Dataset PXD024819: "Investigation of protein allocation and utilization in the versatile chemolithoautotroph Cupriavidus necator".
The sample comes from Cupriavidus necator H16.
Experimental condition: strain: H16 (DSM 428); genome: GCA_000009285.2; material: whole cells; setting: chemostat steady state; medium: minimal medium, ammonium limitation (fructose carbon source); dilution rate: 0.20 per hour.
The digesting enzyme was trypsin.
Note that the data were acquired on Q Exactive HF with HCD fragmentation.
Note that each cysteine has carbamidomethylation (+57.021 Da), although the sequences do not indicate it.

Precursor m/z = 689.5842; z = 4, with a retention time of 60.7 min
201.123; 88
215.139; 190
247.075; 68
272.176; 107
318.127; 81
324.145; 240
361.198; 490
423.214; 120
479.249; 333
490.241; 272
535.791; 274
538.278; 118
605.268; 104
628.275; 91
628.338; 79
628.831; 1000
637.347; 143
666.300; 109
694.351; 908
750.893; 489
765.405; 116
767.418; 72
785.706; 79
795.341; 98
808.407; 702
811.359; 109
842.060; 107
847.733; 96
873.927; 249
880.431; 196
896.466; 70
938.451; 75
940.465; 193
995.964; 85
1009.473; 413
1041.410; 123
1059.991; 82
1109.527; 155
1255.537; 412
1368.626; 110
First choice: TLWHVQDEMDLMWIPVRN[+0.9840]EWR
Posterior probability: 99%
Modified residues: deamidation on N18 | Chemical formula: C125H183N33O34S2 | Precursor error: +1.1 ppm | Share of listed intensity explained: 89% | Bond coverage: 16 of 20 | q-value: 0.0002 | From protein: 2,3-bisphosphoglycerate-dependent phosphoglycerate mutase (gpmA, Q0KET8) | Protein positions: 64-84 | Taxon: Cupriavidus necator
Fragment annotation: b2 = 215.139, internal MD = 247.075, internal MW = 318.127, internal WH = 324.145, y2 = 361.198, internal WHV = 423.214, y7^2 = 479.249, y3 = 490.241, y8^2 = 535.791, b4 = 538.278, y4 = 605.268, b10^2 = 628.275, y9^2 = 628.831, b5 = 637.347, y10^2 = 694.351, y11^2 = 750.893, b6 = 765.405, y18^3 = 785.706, y12^2 = 808.407, y19^3 = 847.733, y13^2 = 873.927, b7 = 880.431, y14^2 = 938.451, y7-NH3 = 940.465, y15^2 = 995.964, b8 = 1009.473, y16^2 = 1059.991, y17^2 = 1109.527, b10 = 1255.537, b11 = 1368.626